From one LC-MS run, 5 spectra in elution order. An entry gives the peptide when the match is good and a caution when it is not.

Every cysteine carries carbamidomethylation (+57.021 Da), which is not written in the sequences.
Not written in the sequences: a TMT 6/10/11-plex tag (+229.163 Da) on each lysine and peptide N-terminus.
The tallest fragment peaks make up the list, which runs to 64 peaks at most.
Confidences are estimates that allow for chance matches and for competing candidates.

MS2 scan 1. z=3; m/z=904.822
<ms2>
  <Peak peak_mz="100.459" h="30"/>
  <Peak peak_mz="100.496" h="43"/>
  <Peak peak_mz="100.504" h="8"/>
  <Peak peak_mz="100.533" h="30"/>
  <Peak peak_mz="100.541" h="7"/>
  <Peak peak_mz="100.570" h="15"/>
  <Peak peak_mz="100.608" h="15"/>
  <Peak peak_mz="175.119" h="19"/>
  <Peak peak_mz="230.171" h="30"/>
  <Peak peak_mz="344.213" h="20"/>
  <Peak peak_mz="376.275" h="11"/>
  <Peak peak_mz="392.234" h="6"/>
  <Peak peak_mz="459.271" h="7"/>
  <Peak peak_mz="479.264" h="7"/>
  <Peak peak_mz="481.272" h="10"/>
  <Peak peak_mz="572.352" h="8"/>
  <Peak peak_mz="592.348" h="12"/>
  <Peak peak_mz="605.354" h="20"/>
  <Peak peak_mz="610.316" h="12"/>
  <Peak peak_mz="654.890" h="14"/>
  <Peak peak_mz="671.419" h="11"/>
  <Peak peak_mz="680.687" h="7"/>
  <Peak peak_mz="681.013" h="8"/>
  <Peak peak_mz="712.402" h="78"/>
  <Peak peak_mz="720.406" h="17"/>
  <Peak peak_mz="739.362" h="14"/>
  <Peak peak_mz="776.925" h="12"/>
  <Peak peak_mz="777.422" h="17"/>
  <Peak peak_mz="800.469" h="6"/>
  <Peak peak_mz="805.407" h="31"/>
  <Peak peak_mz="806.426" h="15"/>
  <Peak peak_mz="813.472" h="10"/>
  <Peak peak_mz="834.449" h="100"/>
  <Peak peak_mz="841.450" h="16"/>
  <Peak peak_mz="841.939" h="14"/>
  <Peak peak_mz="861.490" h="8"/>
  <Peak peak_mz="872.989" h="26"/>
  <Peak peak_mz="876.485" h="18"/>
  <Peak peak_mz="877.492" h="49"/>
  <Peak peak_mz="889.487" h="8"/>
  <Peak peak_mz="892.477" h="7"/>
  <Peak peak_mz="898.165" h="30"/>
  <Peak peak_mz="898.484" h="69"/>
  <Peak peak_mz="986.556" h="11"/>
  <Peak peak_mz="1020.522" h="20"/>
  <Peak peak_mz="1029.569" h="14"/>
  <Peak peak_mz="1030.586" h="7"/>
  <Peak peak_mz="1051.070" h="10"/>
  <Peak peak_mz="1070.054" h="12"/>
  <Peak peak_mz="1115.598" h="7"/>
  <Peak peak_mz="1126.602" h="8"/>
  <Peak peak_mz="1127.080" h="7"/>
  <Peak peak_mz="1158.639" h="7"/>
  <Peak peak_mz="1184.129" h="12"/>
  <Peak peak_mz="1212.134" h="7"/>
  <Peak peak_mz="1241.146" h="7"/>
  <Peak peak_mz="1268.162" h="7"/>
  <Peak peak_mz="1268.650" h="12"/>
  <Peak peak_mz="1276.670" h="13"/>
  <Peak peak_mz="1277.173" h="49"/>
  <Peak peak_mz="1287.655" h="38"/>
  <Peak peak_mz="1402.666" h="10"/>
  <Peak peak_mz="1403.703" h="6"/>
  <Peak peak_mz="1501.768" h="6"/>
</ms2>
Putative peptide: NHEELKVDEETQEVLGNLR with an M+2 precursor
Confidence: secure, 99%
Other candidates: none
Peak labels: y1 175.119, tag ion 230.171, b1 344.213, y4 459.271, b2 481.272, y5 572.352, b6²⁺ 605.354, b3 610.316, b7²⁺ 654.890, y6 671.419, b8²⁺ 712.402, b4 739.362, b9²⁺ 776.925, b9²⁺+i 777.422, y7 800.469, b10²⁺ 841.450, precursor-H2O³⁺ 898.165, precursor-NH3³⁺ 898.484, y15²⁺ 986.556, b13²⁺ 1020.522, y9 1029.569, y16²⁺ 1051.070, b14²⁺ 1070.054, y17²⁺ 1115.598, b15²⁺ 1126.602, y18²⁺ 1184.129, b17²⁺ 1212.134, b18²⁺ 1268.650, y11 1287.655, y12 1402.666, y13 1501.768

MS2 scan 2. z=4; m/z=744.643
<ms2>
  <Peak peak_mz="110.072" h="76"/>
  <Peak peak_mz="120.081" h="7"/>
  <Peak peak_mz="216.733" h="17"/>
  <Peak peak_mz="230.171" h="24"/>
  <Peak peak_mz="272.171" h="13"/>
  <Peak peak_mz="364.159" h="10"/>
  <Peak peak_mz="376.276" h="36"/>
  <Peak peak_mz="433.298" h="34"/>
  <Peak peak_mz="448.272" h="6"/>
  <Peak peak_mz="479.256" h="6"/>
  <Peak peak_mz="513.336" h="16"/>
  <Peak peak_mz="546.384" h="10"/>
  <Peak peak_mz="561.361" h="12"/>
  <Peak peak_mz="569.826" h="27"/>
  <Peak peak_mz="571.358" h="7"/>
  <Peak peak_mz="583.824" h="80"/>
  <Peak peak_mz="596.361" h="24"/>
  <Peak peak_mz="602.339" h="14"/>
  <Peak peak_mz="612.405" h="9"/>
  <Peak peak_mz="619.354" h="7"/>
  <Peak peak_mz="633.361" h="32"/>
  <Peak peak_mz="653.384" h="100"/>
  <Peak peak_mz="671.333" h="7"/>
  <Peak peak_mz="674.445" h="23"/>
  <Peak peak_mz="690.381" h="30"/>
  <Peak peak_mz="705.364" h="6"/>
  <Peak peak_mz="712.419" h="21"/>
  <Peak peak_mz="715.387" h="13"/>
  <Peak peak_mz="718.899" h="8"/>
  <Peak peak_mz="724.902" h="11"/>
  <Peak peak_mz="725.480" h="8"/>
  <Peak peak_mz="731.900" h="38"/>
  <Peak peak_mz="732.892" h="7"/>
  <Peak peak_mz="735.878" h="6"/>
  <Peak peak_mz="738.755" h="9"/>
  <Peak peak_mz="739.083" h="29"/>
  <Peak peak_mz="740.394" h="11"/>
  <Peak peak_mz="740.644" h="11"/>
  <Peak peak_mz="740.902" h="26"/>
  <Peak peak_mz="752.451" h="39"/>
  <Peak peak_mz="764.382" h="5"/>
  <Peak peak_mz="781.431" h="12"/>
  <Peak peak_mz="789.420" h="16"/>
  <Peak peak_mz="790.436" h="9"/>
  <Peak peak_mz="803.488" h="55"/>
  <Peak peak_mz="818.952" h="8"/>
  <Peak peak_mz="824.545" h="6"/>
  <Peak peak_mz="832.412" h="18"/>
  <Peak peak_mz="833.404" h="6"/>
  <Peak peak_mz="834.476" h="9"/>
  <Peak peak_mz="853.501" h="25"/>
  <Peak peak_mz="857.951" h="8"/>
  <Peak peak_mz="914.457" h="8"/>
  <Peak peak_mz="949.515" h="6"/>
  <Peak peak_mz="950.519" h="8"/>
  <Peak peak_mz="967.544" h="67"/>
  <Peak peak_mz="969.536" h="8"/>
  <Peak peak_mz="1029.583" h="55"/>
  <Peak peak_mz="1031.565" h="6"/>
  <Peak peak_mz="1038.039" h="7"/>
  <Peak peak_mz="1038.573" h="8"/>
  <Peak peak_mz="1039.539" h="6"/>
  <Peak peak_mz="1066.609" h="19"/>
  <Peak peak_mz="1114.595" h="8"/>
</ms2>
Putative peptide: unassigned

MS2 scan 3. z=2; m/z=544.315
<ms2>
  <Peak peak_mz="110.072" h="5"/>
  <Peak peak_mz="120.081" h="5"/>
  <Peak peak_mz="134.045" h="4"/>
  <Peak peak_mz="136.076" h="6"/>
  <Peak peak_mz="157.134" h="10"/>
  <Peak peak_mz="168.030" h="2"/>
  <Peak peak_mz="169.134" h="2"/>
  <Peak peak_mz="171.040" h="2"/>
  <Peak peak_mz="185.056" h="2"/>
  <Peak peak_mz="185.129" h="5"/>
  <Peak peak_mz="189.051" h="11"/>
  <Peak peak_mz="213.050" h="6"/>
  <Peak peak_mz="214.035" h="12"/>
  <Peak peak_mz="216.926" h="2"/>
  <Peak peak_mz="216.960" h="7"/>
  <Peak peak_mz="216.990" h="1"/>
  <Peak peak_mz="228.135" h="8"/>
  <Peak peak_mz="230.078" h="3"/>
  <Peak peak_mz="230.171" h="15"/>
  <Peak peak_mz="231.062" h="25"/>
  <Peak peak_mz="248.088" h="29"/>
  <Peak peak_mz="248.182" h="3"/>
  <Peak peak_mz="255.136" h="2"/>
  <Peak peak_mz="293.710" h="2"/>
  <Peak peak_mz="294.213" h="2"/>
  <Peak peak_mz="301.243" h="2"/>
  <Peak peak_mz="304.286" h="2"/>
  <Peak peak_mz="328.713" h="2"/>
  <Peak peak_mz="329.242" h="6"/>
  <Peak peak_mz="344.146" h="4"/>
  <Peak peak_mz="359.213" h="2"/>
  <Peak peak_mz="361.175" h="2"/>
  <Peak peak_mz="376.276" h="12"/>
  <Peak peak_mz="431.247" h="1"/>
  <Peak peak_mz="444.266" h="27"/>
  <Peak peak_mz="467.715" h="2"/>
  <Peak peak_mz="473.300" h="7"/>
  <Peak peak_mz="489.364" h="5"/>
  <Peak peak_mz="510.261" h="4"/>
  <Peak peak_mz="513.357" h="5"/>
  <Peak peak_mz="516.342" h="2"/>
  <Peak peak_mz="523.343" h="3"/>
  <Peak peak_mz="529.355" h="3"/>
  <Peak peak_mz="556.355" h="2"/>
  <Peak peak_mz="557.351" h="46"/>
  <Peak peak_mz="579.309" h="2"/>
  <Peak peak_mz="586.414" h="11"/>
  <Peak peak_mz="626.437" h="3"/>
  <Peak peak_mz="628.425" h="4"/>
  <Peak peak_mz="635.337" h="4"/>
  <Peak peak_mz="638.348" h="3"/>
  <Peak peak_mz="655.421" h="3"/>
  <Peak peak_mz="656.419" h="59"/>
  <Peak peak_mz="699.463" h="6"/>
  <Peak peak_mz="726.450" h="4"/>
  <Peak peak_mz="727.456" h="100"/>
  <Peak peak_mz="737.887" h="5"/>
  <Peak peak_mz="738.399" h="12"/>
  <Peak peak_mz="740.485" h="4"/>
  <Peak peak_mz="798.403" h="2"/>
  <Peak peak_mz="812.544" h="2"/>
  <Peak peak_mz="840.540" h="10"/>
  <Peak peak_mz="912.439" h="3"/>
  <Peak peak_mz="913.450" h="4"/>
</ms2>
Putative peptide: VDIVAIND
Confidence: secure, 99%
Other candidates: none
Peak labels: y1 134.045, int. AI-CO 157.134, int. AI 185.129, int. IN 228.135, y2-H2O 230.078, tag ion 230.171, y2-NH3 231.062, y2 248.088, a1 301.243, b1 329.242, y3-NH3 344.146, y3 361.175, b2 444.266, a3 529.355, b3 557.351, a4 628.425, b4 656.419, a5 699.463, b5 727.456, a6 812.544, b6 840.540

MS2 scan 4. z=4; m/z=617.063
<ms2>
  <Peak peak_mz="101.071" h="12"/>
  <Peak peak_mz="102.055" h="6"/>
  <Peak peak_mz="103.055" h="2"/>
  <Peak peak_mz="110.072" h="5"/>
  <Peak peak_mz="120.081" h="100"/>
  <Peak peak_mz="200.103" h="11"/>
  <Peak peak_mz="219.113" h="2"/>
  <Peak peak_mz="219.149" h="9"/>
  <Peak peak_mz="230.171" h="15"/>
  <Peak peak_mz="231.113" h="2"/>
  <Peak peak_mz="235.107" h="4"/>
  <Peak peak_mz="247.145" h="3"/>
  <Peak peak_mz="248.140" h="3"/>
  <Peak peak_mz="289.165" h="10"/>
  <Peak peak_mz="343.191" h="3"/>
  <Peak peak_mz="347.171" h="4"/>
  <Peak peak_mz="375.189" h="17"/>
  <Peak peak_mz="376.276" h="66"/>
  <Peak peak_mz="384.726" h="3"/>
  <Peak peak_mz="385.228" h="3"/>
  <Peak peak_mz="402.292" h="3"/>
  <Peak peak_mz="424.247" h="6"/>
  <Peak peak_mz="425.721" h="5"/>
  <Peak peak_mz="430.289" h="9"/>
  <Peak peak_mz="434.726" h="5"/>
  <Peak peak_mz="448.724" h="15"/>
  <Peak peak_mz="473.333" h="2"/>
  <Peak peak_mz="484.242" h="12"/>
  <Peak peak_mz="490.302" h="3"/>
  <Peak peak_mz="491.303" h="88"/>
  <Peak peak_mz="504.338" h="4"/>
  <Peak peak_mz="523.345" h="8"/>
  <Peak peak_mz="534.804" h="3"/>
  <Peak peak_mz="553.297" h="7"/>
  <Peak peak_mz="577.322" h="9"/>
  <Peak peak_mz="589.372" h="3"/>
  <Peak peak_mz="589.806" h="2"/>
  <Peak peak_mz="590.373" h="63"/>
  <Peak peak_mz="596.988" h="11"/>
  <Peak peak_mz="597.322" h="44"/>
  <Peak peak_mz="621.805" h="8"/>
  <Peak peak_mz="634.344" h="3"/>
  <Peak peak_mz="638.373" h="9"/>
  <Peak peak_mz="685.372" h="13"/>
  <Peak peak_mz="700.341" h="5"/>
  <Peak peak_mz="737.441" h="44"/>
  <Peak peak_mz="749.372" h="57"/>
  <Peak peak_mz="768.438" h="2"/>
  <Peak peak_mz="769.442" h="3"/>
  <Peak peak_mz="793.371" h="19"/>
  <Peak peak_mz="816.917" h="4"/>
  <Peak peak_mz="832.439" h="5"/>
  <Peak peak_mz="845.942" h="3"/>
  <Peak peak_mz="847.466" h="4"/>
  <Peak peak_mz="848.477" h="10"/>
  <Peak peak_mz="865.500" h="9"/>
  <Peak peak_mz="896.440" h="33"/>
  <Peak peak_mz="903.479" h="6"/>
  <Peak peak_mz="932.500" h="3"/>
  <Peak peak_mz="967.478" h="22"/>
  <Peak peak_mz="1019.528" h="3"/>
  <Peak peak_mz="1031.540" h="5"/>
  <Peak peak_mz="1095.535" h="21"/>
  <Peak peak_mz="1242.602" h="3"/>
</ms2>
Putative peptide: IEW(diox)LESHQDADIEDFK
Confidence: outside chance, 35%
Other candidates: none
Peak labels: immonium Q 101.071, immonium E 102.055, immonium H 110.072, immonium F 120.081, tag ion 230.171, y1 376.276, y2 523.345, y3 638.373, b9²⁺ 700.341, b11²⁺ 793.371, b5 932.500, b6 1019.528

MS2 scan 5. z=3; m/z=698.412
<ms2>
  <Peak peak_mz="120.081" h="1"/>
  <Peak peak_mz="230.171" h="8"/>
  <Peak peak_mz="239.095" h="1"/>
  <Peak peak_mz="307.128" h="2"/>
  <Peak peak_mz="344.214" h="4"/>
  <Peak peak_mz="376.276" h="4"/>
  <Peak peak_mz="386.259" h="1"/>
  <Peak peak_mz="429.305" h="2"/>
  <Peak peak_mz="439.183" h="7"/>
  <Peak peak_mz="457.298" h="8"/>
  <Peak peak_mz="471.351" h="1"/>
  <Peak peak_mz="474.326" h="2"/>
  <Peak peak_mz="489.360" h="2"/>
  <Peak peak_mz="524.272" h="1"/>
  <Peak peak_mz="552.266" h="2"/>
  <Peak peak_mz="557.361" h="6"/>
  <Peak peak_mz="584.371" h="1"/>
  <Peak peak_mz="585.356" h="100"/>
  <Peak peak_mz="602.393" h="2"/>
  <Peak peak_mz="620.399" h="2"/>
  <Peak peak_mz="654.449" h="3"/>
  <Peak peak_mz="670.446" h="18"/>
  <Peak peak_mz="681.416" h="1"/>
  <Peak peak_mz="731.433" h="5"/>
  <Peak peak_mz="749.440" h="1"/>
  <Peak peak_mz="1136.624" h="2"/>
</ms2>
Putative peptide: NLQIPPEDLIE(-h2o)MLK
Confidence: uncertain, 40%
Other candidates: NLQIPPED(-h2o)LIEMLK [outside chance, 25%]; NLQIPPE(-h2o)DLIEMLK [outside chance, 15%]
The peaks do not settle the modification site.
Peak labels (first sequence): tag ion 230.171, b1 344.214, y1 376.276, a2 429.305, int. PPED 439.183, b2 457.298, y2-H2O 471.351, y2 489.360, int. PPEDL 552.266, a3 557.361, b3 585.356, y3-H2O 602.393, y3 620.399, b4-NH3 681.416, y4 731.433, b8 1136.624

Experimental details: Sample species: Rattus norvegicus. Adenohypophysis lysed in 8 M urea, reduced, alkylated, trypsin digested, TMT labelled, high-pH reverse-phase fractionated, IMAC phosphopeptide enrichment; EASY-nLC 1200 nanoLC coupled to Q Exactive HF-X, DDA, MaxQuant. Recorded for this sample: material: adenohypophysis; multiplexed conditions: negative control and GnRH (gonadorelin) treated. Digestion was done with trypsin. For these spectra the fragmentation method was HCD.